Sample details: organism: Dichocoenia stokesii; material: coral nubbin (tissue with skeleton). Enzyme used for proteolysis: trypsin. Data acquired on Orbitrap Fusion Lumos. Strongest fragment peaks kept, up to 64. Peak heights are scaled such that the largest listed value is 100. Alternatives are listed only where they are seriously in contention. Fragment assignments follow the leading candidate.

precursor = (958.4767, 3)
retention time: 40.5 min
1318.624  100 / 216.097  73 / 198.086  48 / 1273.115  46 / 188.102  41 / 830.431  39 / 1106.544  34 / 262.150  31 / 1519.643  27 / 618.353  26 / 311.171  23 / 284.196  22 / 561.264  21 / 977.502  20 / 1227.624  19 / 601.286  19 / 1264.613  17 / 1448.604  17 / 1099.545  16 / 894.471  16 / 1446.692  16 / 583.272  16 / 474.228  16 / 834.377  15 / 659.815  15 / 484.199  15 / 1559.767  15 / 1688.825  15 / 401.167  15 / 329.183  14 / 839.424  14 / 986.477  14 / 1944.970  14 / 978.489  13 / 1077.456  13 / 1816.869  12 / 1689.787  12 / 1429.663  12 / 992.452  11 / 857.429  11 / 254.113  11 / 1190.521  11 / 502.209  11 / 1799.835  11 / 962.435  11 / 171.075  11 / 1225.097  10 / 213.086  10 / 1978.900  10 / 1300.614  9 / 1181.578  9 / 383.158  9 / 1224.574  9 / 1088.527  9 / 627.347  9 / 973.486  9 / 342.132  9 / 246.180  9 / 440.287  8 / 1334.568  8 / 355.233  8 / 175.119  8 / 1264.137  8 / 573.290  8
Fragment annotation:
| m/z | ion |
|---|---|
| 188.102 | a2 |
| 198.086 | b2-H2O |
| 213.086 | internal PD |
| 216.097 | b2 |
| 246.180 | y2 |
| 311.171 | b3-H2O |
| 329.183 | b3 |
| 401.167 | internal PSSE |
| 583.272 | b6-NH3 |
| 618.353 | y5 |
| 659.815 | y11++ |
| 830.431 | y7 |
| 977.502 | y8 |
| 1088.527 | y9-H2O |
| 1106.544 | y9 |
| 1224.574 | y21++ |
| 1264.137 | y22-H2O++ |
| 1264.613 | y22-NH3++ |
| 1273.115 | y22++ |
| 1300.614 | y11-H2O |
| 1318.624 | y11 |
| 1429.663 | y12-NH3 |
| 1446.692 | y12 |
| 1559.767 | y13 |
| 1688.825 | y14 |
| 1799.835 | y15-NH3 |
| 1816.869 | y15 |
| 1944.970 | y16 |
Possible sequences: {"NTLPSSETVKQELQPDEFPDRSEVK": "confident, 99%"}
Mods: none
Calculated mass: 2872.4090 Da
Precursor mass error: -0.3 ppm
Explained intensity: 58%
Bonds covered: 14 of 24
Measured neutral mass: 2872.408 Da